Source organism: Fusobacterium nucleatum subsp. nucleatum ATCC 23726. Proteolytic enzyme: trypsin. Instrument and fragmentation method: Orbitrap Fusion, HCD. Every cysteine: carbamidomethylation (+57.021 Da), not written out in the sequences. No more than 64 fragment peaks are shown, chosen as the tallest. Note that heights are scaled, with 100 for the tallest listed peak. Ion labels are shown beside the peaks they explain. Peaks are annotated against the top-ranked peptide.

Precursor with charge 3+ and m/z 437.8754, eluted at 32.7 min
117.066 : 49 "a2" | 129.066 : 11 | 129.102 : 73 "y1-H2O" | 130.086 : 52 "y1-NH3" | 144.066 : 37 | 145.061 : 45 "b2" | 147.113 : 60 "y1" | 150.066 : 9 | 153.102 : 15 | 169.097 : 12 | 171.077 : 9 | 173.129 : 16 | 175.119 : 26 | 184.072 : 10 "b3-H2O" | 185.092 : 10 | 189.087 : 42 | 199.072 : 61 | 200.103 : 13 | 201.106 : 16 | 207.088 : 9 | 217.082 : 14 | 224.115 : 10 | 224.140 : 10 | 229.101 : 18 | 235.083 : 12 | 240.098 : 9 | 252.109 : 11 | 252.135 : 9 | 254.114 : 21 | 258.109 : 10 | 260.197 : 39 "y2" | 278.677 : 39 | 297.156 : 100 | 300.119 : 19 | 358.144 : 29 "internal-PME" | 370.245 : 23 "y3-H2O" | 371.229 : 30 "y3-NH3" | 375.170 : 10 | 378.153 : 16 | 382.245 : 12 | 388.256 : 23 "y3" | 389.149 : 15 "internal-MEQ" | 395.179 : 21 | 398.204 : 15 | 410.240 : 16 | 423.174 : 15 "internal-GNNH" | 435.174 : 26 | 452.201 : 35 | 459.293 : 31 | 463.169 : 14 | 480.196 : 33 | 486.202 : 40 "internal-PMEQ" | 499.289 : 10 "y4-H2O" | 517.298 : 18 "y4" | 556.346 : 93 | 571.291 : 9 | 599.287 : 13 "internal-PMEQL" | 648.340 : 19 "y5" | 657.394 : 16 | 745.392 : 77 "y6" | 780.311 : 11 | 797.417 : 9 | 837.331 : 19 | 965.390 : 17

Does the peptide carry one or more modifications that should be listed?
No, nothing to report.

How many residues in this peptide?
Residues: 12.

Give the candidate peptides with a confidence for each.
SGGNNHPMEQLK, secure, 99%

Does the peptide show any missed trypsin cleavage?
None were missed.

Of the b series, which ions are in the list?
b2.